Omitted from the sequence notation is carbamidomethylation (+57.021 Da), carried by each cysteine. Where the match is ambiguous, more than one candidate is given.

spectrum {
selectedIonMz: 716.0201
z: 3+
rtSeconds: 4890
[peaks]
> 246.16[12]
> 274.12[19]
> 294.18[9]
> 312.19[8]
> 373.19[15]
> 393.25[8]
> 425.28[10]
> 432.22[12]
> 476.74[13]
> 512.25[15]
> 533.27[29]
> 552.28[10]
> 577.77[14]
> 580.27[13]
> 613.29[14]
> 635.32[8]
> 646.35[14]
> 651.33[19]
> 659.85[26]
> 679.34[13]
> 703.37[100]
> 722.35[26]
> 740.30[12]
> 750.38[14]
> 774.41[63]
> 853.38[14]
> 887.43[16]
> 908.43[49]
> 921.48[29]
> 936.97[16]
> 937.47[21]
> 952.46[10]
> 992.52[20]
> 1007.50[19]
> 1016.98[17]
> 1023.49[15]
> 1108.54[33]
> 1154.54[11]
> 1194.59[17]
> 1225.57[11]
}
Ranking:
* ICVLDDHVAMAFAGLTADAR [99%]
Mass error: +1.8 ppm
Bonds covered: 14 of 19
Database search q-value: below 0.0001
Precursor neutral mass: 2145.038 Da
Assigned peaks: 246.16 = y2, 274.12 = b2, 373.19 = b3, 432.22 = y4, 476.74 = b8^2+, 512.25 = b9^2+, 533.27 = y5, 577.77 = b10^2+, 613.29 = b11^2+, 646.35 = y6, 703.37 = y7, 722.35 = b13^2+, 774.41 = y8, 853.38 = b7, 887.43 = y17^2+, 921.48 = y9, 936.97 = y18^2+, 937.47 = y18^2+ isotope, 952.46 = b8, 992.52 = y10, 1016.98 = y19^2+, 1023.49 = b9, 1154.54 = b10, 1194.59 = y12, 1225.57 = b11

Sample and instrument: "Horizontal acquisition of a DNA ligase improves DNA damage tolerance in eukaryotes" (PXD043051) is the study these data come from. Sample origin: Adineta vaga. Recorded for this sample: material: whole animal soluble protein extract. The digesting enzyme was trypsin. Run on timsTOF Pro.